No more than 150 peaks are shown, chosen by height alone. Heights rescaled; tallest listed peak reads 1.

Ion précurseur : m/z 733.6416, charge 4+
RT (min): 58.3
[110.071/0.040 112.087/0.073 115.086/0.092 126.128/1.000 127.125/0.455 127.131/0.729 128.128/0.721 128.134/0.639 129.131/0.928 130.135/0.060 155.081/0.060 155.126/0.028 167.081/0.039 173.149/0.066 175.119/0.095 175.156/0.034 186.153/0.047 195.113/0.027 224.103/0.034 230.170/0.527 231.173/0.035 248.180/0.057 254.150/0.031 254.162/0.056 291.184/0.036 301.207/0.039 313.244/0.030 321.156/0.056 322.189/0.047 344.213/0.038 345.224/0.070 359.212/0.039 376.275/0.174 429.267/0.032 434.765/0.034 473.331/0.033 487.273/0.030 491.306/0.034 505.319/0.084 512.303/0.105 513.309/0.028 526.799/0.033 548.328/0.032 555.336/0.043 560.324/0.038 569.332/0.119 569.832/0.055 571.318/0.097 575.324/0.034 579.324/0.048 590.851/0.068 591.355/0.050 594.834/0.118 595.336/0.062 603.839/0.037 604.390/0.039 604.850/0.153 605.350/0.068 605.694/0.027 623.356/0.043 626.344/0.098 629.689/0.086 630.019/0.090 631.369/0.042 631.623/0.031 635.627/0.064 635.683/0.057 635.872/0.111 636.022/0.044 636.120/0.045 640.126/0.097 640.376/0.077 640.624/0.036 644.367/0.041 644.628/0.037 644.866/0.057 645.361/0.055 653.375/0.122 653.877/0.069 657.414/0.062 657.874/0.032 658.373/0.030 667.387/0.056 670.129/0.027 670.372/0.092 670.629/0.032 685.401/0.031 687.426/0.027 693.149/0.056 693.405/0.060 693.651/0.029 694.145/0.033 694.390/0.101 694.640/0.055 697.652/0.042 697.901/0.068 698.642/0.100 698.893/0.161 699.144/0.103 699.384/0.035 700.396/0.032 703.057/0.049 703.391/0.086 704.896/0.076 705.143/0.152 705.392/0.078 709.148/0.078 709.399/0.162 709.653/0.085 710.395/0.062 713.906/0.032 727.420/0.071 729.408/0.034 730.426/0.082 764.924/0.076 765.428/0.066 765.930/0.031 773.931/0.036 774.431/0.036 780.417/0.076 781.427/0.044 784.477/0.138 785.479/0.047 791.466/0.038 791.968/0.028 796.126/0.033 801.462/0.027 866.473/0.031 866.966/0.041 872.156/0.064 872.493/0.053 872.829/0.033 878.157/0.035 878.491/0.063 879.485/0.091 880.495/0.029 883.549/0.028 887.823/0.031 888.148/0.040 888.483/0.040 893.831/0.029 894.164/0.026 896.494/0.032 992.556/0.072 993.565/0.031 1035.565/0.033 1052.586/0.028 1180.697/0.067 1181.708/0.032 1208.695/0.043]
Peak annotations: 175.119 y1; 345.224 y3; 571.318 y5; 727.420 y6; 1052.586 y9; 526.799 y9²⁺; 359.212 b1; 487.273 b3; 322.189 b4²⁺; 569.332 b9²⁺; 1208.695 b10; 604.850 b10²⁺; 653.375 b11²⁺; 1035.565 y9-NH3; 626.344 b4-NH3; 780.417 b6-NH3; 879.485 b7-NH3; 560.324 b9-H2O²⁺; 644.367 b11-H2O²⁺; 644.866 b11-NH3²⁺; 764.924 b14-H3PO4²⁺; 1180.697 a10; 709.148 p-H3PO4⁴⁺; 254.150 int PGV; 579.324 int PRPLD; 112.087 immonium R-NH3; 230.170 cleaved tag; 126.128 reporter ion; 127.125 reporter ion; 127.131 reporter ion; 128.128 reporter ion; 128.134 reporter ion; 129.131 reporter ion; 130.135 reporter ion; 231.173 cleaved tag 13C; 569.832 b9²⁺ 13C; 605.350 b10²⁺ 13C; 653.877 b11²⁺ 13C; 709.399 p-H3PO4⁴⁺ 13C; 709.653 p-H3PO4⁴⁺ 13C2; 765.428 b14-H3PO4²⁺ 13C; 765.930 b14-H3PO4²⁺ 13C2; 781.427 b6-NH3 13C; 880.495 b7-NH3 13C; 1181.708 a10 13C
Peptide: (+229.16)-EAGRPGVLQAPPGS(+79.97)PRPLDRPEGLR [high]
Explained intensity: 57%; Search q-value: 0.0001; Organism: Homo sapiens; Neutral mass: 2930.537 Da

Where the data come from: Sample origin: Homo sapiens. Enzyme used for proteolysis: trypsin. Mass spectrometer used: Q Exactive.